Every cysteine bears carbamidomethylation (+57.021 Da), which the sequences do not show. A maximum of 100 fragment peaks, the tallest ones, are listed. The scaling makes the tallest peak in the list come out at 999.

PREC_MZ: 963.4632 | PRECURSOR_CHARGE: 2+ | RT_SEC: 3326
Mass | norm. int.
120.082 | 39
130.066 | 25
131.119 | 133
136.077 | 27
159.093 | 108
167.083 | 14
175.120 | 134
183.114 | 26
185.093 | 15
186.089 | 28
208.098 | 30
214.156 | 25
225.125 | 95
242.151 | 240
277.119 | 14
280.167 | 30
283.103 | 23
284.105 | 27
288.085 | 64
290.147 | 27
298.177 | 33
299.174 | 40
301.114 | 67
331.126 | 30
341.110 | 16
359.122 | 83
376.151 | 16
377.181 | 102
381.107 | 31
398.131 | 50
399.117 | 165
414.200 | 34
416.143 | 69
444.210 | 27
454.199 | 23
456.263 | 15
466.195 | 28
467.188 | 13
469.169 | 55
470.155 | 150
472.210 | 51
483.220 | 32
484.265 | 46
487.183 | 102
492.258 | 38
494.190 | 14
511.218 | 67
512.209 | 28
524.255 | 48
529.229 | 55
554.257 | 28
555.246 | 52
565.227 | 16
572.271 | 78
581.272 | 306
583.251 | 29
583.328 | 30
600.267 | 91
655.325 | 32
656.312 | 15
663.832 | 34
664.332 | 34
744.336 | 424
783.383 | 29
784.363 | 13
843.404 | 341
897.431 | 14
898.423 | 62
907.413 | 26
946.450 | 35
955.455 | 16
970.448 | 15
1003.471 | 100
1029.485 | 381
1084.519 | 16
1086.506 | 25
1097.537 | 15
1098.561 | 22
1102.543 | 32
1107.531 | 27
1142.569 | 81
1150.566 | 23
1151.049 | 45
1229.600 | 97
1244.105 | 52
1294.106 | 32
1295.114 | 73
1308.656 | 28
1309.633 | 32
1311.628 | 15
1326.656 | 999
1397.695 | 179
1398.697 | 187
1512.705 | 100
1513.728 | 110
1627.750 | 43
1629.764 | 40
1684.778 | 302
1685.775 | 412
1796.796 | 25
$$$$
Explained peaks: 120.08: imm(F), 136.08: imm(Y), 159.09: imm(W), 167.08: internal PS-18, 175.12: y1, 185.09: internal PS, 186.09: internal QG, 214.16: a2, 225.13: b2-17, 242.15: b2, 280.17: internal PSL-18, 288.09: internal GDD, 290.15: y2, 298.18: internal PSL, 299.17: b3, 301.11: internal QGD, 359.12: internal GDDA, 377.18: y3, 414.20: b4, 416.14: internal QGDD, 511.22: b5-18, 524.26: y4, 529.23: b5, 572.27: a6, 581.27: y5, 583.33: internal PSLWV, 600.27: b6, 655.33: y11-17^2, 663.83: y11^2, 664.33: y11^2+i, 744.34: y6, 843.40: y7, 897.43: b9, 1029.49: y8, 1142.57: y9, 1229.60: y10, 1308.66: y11-18, 1309.63: y11-17, 1326.66: y11, 1397.70: y12, 1398.70: y12+i, 1627.75: y14, 1684.78: y15, 1685.78: y15+i
Ranked matches: {"IQGDDAPSLWVYGFSDR": "99%"}
Chemical formula: C87H124N22O28 | Calculated mass: 1924.8955 Da | Bonds covered: 15 of 16 | Species: Homo sapiens | Precursor neutral mass: 1924.912 Da | Stretches of unproven order: I1-Q2

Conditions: Biological source: Homo sapiens. Fragmentation method: HCD.